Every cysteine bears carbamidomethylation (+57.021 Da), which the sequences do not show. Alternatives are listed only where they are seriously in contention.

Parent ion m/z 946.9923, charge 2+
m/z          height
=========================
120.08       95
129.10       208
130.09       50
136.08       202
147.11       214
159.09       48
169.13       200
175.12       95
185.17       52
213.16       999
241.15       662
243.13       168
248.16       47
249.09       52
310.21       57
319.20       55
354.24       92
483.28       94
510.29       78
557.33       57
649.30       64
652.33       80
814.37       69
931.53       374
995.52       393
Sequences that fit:
1. (+26)-TILESNDVPGM(ox)LAYSLK (very weak)
2. (+26)-TILESNDVP(ox)GMLAYSLK (very weak)
Precursor neutral mass: 1891.970 Da
Interpreted peaks for the leading candidate: a2 (213.16) | b2 (241.15) | y9-CH4SO (931.53) | y1 (147.11) | y1-H2O (129.10) | immonium Y (136.08) | internal LE (243.13) | b4 (483.28) | b3 (354.24) | y4 (510.29) | internal PGM(ox)LAY (649.30) | y1-NH3 (130.09)

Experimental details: Origin (species): Homo sapiens. Sample details: strain: HCT116; material: cells; genotype: PSMD6-EGFP-3xFLAG knock-in (homozygous); treatment: formaldehyde cross-linking 0.2%; extract: anti-FLAG pull-down, FLAG peptide elution. Digested with trypsin. These are HCD spectra acquired on Q Exactive.